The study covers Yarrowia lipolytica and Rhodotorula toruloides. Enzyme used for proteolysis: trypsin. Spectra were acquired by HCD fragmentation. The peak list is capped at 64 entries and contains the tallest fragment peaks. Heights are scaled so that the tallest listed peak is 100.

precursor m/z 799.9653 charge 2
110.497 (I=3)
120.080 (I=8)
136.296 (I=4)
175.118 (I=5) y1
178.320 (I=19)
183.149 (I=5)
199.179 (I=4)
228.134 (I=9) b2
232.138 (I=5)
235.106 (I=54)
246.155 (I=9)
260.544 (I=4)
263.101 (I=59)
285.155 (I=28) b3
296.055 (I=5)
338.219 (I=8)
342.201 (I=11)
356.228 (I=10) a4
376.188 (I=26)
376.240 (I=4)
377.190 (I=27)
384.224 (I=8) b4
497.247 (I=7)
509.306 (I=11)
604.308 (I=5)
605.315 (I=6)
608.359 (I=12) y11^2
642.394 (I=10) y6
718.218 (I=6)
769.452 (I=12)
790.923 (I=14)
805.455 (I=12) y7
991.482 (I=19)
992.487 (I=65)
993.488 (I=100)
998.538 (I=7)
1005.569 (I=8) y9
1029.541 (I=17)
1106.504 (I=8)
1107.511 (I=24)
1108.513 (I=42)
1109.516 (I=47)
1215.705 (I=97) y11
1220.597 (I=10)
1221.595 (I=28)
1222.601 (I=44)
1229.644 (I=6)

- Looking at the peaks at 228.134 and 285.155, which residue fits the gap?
  Delta = 57.021; match: glycine (G) (residue mass 57.021).

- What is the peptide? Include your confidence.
  INGVPLSLYGTPVLR (99%)

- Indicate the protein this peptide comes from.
  RHTO0S22e00452g1_1 (RHTO0S_22e00452g, A0A061BHV9, Rhodotorula toruloides), residues 31 to 45 (shared; other genes: 2).